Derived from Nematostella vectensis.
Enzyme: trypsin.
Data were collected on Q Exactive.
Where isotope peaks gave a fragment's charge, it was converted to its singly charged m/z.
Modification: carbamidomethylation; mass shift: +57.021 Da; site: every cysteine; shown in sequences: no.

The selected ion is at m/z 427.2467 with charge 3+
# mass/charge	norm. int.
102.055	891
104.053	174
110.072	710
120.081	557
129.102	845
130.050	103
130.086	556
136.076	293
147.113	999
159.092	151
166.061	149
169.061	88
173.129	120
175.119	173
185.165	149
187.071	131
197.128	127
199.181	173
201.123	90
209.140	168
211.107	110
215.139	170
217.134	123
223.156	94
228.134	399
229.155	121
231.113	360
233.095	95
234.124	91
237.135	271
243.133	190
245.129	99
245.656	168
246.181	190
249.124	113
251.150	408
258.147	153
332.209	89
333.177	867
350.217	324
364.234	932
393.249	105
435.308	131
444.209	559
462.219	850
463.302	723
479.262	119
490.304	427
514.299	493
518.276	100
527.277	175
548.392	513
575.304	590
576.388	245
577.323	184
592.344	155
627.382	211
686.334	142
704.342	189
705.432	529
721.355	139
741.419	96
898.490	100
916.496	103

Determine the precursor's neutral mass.
1278.718 Da, where the mass equals 3 times (m/z − 1.00728).

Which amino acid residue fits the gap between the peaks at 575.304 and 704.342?
The spacing comes out at 129.038. That corresponds to glutamate (E), residue mass 129.043.

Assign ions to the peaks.
102.055 immonium E; 110.072 immonium H; 129.102 y1-H2O; 130.086 y1-NH3; 147.113 y1; 169.061 internal EG-H2O; 187.071 internal EG; 199.181 a2; 209.140 internal HV-CO; 215.139 internal LE-CO; 223.156 internal IH-CO; 237.135 internal HV; 243.133 internal LE; 251.150 internal IH; 258.147 y2-H2O; 333.177 y3; 350.217 internal IHV; 364.234 b3; 435.308 a4; 444.209 y4-H2O; 462.219 y4; 463.302 b4; 479.262 internal HVLE; 518.276 y9-H2O^2; 527.277 y9^2; 548.392 a5; 575.304 y5; 576.388 b5; 686.334 y6-H2O; 704.342 y6; 705.432 b6; 898.490 y8-H2O; 916.496 y8

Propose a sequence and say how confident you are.
1. LIHVLELEGEK | 99%

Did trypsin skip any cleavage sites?
Zero.